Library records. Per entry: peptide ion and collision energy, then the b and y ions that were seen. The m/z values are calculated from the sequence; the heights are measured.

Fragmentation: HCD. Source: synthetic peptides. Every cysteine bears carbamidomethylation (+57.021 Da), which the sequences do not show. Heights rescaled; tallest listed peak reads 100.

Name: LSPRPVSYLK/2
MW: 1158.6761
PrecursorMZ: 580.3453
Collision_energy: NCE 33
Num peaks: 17
147.113 66 y1
201.123 13 b2
260.197 24 y2
369.219 2 b7++
423.260 4 y3
450.751 4 b8++
454.277 9 b4
480.287 27 y8++
510.292 5 y4
523.803 16 y9++
650.398 7 b6
706.413 10 y6
737.430 43 b7
900.494 100 b8
959.567 27 y8
1013.578 51 b9
1046.599 9 y9

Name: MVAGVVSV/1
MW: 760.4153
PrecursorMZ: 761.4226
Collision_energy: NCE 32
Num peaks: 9
205.118 13 y2
231.116 31 b2
302.153 15 b3
304.187 9 y3
359.175 100 b4
458.243 70 b5
531.314 2 y6
557.312 8 b6
644.344 2 b7

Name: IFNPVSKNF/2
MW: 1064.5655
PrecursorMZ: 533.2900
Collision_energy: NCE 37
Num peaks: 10
166.086 46 y1
261.160 96 b2
280.129 27 y2
346.192 42 y6++
375.203 19 b3
408.224 28 y3
495.256 71 y4
594.325 14 y5
691.377 100 y6
805.420 24 y7

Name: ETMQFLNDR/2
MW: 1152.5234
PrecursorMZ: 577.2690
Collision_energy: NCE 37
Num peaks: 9
175.119 51 y1
231.098 13 b2
290.146 11 y2
404.189 36 y3
517.273 60 y4
664.341 100 y5
792.400 47 y6
923.440 28 y7
1024.488 2 y8

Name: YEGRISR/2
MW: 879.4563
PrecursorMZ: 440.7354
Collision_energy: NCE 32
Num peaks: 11
175.119 35 y1
262.151 11 y2
293.113 16 b2
294.682 100 y5++
359.204 6 y6++
375.235 18 y3
506.236 10 b4
588.358 5 y5
619.320 3 b5
706.352 10 b6
717.400 4 y6